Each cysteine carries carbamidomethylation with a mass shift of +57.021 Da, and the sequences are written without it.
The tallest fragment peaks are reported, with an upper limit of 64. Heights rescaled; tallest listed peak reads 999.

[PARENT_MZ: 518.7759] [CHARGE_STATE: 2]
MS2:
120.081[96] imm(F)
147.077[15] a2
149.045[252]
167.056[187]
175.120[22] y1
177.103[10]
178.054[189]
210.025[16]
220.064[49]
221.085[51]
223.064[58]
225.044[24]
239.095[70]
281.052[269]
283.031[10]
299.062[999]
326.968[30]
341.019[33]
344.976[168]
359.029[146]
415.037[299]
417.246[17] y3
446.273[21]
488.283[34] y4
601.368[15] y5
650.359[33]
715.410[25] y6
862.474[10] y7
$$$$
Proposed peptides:
* SSFNLAIER 90%
PTMs: none; Monoisotopic mass: 1035.5349 Da; Share of listed intensity explained: 7%; Bond coverage: 6 of 8; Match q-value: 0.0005

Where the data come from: Proteolysis was carried out with trypsin. Run on Orbitrap Fusion. Fragments with a clear isotope pattern were recalculated as singly charged ions.